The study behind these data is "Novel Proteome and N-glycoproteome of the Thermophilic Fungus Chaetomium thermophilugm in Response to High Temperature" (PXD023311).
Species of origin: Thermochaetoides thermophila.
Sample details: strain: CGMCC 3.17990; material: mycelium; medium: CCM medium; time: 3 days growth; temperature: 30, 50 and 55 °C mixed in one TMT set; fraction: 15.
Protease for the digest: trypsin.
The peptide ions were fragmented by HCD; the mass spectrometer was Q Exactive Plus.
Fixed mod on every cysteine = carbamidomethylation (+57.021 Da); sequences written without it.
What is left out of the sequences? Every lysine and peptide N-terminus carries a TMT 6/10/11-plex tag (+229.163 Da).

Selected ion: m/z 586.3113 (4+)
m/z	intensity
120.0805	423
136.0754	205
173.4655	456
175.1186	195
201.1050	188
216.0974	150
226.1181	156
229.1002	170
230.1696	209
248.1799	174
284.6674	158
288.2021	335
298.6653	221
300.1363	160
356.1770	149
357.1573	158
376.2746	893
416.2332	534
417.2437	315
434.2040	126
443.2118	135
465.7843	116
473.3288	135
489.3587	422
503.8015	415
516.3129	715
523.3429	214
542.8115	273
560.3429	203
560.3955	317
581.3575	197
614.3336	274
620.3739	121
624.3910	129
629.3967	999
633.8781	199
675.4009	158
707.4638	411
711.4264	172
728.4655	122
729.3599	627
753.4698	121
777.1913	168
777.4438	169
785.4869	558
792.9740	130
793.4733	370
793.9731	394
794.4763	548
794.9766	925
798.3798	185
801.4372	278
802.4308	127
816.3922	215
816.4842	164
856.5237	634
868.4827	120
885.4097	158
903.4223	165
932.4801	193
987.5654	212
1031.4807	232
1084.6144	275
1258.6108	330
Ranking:
  ADPTDSSQVGAPMAGVLVELR (99%)
Molecular formula: C97[13C]4H169N26[15N]O34S | Error: +0.4 ppm | Matched intensity: 46% | Cleavages seen: 16 of 20 | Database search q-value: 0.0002 | Protein match: Pyruvate carboxylase (CTHT_0073000, G0SHQ5) | Measured neutral mass: 2341.216 Da
Explained peaks: 175.1186 = y1, 201.1050 = PM-CO internal, 216.0974 = SQ internal, 226.1181 = GAP internal, 229.1002 = PM internal, 230.1696 = whole tag, 288.2021 = y2, 300.1363 = APM internal, 357.1573 = GAPM internal, 416.2332 = b2, 417.2437 = y3, 516.3129 = y4, 542.8115 = y10^2+, 614.3336 = b4, 629.3967 = y5, 728.4655 = y6, 729.3599 = b5, 785.4869 = y7, 798.3798 = b6-H2O, 816.3922 = b6, 856.5237 = y8, 885.4097 = b7-H2O, 903.4223 = b7, 987.5654 = y9, 1031.4807 = b8, 1084.6144 = y10, 1258.6108 = b11